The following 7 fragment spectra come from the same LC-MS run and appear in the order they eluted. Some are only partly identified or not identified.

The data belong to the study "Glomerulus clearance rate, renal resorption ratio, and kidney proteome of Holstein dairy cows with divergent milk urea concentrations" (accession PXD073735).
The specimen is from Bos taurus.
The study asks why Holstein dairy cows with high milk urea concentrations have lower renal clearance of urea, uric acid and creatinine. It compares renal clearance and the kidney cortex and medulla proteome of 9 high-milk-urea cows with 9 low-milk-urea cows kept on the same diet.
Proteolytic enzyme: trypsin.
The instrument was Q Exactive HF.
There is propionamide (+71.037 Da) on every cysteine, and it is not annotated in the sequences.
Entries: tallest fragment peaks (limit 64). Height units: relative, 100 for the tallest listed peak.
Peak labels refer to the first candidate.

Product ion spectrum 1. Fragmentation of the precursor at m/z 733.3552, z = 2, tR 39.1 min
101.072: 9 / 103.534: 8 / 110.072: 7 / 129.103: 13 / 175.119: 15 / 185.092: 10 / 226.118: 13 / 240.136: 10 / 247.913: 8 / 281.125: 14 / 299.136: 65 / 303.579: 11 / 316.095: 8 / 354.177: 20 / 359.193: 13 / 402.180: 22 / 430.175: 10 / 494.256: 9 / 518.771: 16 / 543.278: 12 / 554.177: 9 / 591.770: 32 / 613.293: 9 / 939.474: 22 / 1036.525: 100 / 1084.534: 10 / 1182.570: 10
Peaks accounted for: y3 359.19, y5 543.28, y9 939.47, y10 1036.53, y10++ 518.77, b2 185.09, b3 299.14, b4 430.18, y1-H2O 129.10, b3-H2O 281.13, a4 402.18
Proposed sequence: PSNMPPGIEPSPDK
ID confidence: 90%
Lower-ranked matches: none
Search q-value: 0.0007
Protein: Catalase (CAT, P00432)

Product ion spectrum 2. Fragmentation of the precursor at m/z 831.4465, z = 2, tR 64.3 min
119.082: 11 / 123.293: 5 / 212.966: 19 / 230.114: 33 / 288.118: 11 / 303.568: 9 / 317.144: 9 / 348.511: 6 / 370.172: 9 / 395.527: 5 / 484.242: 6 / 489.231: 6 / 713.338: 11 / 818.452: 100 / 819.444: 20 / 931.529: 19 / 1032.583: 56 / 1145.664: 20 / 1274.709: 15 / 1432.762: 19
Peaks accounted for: y7 818.45, y8 931.53, y9 1032.58, y10 1145.66, y11 1274.71, y13 1432.76, b2 230.11, b3 317.14, b4-H2O 370.17, b7-H2O 713.34, SAE internal 288.12
Proposed sequence: TQSAEITIPVTFQAR
ID confidence: 99%
Lower-ranked matches: none
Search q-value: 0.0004
Protein: Heat shock protein beta-1 (HSPB1, Q3T149)

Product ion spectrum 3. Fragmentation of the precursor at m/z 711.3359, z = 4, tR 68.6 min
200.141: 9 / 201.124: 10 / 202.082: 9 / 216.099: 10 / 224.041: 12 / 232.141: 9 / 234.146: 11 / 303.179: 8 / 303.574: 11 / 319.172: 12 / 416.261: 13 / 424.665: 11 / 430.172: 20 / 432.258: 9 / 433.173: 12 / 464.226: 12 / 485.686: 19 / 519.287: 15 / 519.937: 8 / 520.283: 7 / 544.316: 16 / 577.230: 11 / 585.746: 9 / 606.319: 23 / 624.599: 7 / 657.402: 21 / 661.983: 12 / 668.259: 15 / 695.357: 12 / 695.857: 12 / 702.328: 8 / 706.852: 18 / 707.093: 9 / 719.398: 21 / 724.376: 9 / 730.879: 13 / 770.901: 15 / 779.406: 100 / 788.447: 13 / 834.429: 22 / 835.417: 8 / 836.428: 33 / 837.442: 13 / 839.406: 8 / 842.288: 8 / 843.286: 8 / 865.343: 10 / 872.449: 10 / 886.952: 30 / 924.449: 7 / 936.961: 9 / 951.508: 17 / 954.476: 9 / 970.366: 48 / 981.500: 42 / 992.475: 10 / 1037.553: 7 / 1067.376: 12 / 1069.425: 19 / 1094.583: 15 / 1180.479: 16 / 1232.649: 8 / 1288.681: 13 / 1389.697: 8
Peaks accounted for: y2 232.14, y3 319.17, y4 432.26, y5 519.29, y6 606.32, y7 719.40, y8 834.43, y9 981.50, y10 1094.58, y12 1288.68, y13 1389.70, y13++ 695.36, y14++ 730.88, y15++ 779.41, y15+++ 519.94, y16++ 836.43, y17++ 886.95, b2 202.08, b6 668.26, b8 970.37, b8++ 485.69, b9 1069.43, b10++ 585.75, y15-NH3++ 770.90, b10-NH3++ 577.23, VT internal 201.12, TN internal 216.10, PATGH internal 464.23, y13++ iso1 695.86
Proposed sequence: SNVHDDCQVTNPATGHLFDLSSLSGR selected as M+1
ID confidence: 99%
Lower-ranked matches: none
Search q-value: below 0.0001
Protein: Cation-independent mannose-6-phosphate receptor (IGF2R, P08169)

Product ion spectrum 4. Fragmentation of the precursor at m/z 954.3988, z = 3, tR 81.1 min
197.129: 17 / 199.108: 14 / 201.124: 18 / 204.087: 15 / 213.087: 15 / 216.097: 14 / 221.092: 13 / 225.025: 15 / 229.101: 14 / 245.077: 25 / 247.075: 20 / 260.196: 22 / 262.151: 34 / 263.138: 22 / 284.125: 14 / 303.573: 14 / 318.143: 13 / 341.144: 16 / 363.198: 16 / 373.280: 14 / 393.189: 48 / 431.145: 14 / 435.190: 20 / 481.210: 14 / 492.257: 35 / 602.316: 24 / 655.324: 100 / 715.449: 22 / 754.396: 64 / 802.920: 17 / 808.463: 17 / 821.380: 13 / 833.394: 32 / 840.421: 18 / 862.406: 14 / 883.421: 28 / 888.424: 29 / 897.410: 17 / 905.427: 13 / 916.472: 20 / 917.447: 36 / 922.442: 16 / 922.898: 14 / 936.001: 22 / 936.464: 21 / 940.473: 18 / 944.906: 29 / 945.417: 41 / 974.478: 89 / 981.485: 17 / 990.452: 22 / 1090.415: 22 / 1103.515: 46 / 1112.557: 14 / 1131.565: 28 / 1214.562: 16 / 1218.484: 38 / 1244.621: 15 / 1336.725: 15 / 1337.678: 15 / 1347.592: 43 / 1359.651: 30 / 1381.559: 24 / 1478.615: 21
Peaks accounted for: y2 262.15, y3 393.19, y4 492.26, y5 655.32, y6 754.40, y7 917.45, y8 974.48, y9 1103.52, y11 1347.59, y12 1478.62, b9 1090.42, b11 1218.48, b12 1381.56, y10-H2O 1214.56, PGY internal 318.14, DEEG internal 431.15, PGYY internal 481.21
Proposed sequence: FPGYYDTMDAGYMDEEGYVYVMSR selected as M+2
ID confidence: 99%
Lower-ranked matches: none
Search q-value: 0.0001
Protein: Acyl-CoA synthetase short-chain family member 3, mitochondrial (ACSS3, A7MB45)

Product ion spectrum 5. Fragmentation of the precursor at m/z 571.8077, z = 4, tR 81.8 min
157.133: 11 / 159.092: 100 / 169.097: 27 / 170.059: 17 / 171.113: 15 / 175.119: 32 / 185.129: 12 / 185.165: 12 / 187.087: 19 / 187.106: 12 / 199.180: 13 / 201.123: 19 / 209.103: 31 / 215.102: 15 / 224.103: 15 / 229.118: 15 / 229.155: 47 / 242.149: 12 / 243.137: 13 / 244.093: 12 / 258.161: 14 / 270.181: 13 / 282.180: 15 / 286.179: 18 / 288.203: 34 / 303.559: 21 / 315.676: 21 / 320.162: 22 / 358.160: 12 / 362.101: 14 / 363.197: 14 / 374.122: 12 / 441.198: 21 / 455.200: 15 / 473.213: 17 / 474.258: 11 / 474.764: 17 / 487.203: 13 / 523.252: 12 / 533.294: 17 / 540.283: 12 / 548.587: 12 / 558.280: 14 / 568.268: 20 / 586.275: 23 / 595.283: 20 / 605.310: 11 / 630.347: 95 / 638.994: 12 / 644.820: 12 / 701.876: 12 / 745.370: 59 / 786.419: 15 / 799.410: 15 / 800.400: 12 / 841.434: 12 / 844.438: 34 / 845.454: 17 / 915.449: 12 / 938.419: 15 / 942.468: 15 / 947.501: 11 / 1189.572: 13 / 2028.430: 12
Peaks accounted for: y1 175.12, y3 363.20, y7 799.41, y10 1189.57, y10++ 595.28, y11++ 644.82, b2 209.10, b4 473.21, y2-H2O 258.16, y10-H2O++ 586.28, b4-H2O 455.20, LVG internal 270.18, PAL internal 282.18, imm W 159.09
Proposed sequence: HAYTIKPALVGWFGHELSTR selected as M+1
ID confidence: 90%
Lower-ranked matches: none
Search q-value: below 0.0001
Protein: Kynureninase (KYNU, A0A3Q1MGN6)

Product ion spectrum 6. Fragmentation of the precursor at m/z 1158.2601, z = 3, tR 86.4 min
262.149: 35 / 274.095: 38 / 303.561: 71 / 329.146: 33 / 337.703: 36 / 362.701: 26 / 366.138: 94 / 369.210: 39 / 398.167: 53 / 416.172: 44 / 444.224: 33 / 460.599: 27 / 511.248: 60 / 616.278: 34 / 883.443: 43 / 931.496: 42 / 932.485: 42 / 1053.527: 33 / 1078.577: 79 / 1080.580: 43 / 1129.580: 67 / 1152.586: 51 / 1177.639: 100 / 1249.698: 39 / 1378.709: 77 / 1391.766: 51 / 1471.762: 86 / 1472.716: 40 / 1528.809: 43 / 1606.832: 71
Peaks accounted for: y9 1078.58, y10 1177.64, y14 1606.83, y24++ 1378.71, y26++ 1471.76, b3 329.15, b4 416.17, b16++ 883.44, b4-H2O 398.17, b5-H2O 511.25
Proposed sequence: DNVSISVEEGKEN(deam)ILHVSENVVFTDINSILR selected as M+2
ID confidence: 85%
Lower-ranked matches: other (15%)
Protein: Bifunctional glutamate/proline--tRNA ligase (EPRS1, A0AAA9TMZ2)

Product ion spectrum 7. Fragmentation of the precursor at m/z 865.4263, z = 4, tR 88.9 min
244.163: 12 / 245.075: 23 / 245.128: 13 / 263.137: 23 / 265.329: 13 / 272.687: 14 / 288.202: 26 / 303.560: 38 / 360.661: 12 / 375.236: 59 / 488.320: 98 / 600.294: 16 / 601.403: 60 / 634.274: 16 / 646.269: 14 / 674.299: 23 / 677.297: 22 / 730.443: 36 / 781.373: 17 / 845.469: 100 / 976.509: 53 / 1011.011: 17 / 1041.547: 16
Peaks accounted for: y2 288.20, y3 375.24, y4 488.32, y5 601.40, y6 730.44, y7 845.47, y8 976.51, b6 677.30, DE internal 245.08, PF internal 245.13
Proposed sequence: GNNPFFDELFFYNVHLTPSELMDEIISIR selected as M+1
ID confidence: 80%
Lower-ranked matches: other (20%)